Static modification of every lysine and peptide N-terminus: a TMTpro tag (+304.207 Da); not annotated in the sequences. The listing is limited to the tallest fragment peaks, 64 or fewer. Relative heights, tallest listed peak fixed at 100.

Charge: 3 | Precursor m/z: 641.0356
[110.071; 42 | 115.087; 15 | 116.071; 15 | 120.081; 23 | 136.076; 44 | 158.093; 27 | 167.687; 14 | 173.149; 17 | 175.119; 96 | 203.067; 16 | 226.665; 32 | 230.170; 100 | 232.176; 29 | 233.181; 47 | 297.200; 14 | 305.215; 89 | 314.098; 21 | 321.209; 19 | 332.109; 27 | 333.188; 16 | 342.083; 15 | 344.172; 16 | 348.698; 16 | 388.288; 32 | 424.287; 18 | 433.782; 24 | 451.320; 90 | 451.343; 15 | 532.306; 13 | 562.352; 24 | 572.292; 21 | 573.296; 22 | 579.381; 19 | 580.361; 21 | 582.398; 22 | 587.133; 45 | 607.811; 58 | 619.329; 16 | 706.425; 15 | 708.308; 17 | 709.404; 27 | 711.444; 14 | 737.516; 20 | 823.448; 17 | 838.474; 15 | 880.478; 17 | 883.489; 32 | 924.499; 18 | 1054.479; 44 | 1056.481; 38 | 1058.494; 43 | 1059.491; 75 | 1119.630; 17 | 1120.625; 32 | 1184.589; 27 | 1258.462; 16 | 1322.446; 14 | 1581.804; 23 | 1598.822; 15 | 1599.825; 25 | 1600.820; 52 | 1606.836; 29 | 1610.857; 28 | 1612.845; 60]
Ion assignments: cleaved tag 305.22, b2++ 433.78, y1 451.32, y2-H2O 562.35, y2 580.36, y3 709.40, b1 737.52, y4 823.45, y5 924.50
Proposed peptide: KEMTNEEK (confidence 90%)
Modified residues: only the fixed ones
Theoretical neutral mass: 1920.0808 Da
Precursor error: +2.2 ppm
Explained intensity: 17%
Protein: DNA topoisomerase 1 (TOP1, P11387)
Organism: Homo sapiens
Observed mass: 1920.085 Da
Residues whose order the peaks leave open: none

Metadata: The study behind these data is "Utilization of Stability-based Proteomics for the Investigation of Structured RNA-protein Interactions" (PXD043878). The sample was prepared from Homo sapiens. The sample: strain: LNCaP; material: nuclear lysate. Peptides were produced with trypsin as the protease. The measurements used Orbitrap Exploris 480 as the mass spectrometer and HCD for fragmentation.